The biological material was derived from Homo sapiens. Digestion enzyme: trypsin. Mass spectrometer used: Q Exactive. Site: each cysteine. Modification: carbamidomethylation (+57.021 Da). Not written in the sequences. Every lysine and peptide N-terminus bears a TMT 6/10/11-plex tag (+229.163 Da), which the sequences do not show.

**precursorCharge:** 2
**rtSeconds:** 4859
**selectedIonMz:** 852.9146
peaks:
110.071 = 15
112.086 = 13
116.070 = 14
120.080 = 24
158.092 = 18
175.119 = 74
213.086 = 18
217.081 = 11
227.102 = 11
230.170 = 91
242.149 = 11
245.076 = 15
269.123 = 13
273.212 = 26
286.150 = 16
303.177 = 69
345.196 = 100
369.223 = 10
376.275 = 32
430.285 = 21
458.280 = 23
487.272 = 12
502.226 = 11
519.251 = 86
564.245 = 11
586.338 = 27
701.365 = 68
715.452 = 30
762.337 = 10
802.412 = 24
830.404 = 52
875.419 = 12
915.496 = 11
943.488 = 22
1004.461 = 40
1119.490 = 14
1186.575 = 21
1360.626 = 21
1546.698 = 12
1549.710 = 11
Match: DLQDELAGN(+0.98)SEQR [almost certain, 99%]
Mods: deamidation on N9 | Monoisotopic mass: 1703.8165 Da | Precursor error: -1.1 ppm | Share of listed intensity explained: 79% | Bond coverage: 9 of 12 | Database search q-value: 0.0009 | From protein: Structural maintenance of chromosomes protein 3 (SMC3, Q9UQE7) | Protein positions: 311-323 | Taxon: Homo sapiens | Neutral mass: 1703.815 Da | Residues whose order the peaks leave open: A7-N9, S10-E11
Matched peaks: immonium R-NH3 at 112.086, y1-NH3 at 158.092, y1 at 175.119, internal-SE at 217.081, cleaved tag at 230.170, internal-LQ at 242.149, internal-DE at 245.076, y2-NH3 at 286.150, y2 at 303.177, b1 at 345.196, a2 at 430.285, b2 at 458.280, y4-NH3 at 502.226, y4 at 519.251, b3 at 586.338, b4 at 701.365, y7 at 762.337, a5 at 802.412, b5 at 830.404, y8 at 875.419, a6 at 915.496, b6 at 943.488, y9 at 1004.461, y10 at 1119.490, b9 at 1186.575, y12 at 1360.626